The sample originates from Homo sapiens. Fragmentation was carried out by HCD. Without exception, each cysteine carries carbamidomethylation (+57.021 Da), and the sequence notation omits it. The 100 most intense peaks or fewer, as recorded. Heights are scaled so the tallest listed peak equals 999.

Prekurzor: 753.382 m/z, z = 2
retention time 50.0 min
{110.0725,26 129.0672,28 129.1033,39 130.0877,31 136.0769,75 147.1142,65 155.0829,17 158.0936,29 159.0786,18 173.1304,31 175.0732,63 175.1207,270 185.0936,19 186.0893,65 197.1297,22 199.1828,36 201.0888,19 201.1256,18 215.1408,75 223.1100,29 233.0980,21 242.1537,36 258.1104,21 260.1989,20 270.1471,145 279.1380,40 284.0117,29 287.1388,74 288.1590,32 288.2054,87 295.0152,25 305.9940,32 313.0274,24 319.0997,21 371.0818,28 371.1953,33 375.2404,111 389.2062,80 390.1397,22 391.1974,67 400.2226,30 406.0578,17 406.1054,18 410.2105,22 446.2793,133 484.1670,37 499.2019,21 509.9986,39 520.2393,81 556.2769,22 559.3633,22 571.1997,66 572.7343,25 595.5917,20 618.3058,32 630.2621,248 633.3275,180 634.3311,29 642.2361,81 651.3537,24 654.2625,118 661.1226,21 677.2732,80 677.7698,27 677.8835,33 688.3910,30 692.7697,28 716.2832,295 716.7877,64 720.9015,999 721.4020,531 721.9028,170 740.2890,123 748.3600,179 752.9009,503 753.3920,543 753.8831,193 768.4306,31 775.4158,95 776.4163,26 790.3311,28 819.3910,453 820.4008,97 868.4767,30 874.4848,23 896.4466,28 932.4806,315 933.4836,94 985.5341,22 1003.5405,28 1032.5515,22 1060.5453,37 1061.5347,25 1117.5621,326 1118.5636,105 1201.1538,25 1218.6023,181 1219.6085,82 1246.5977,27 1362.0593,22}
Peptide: SSLTGQLADLESER (very strong)
PTMs: none
Formula: C61H104N18O26
Calculated monoisotopic mass: 1504.7369 Da
Cleavages seen: 11 of 13
From protein: Coiled-coil domain-containing protein 136 (CCDC136, Q96JN2)
Organism: Homo sapiens
Observed mass: 1504.749 Da
Peaks accounted for: 819.39: y7 | 1117.56: y10 | 932.48: y8 | 175.12: y1 | 1218.60: y11 | 633.33: y5 | 748.36: y6 | 270.15: b3-18 | 1118.56: y10 iso1 | 820.40: y7 iso1 | 933.48: y8 iso1 | 1219.61: y11 iso1 | 520.24: y4 | 389.21: b4 | 287.14: y2-17 | 391.20: y3 | 175.07: b2 | 1060.55: y9 | 371.20: b4-18 | 288.16: b3 | 400.22: int(LTGQ) | 158.09: y1-17 | 634.33: y5 iso1 | 556.28: b6-18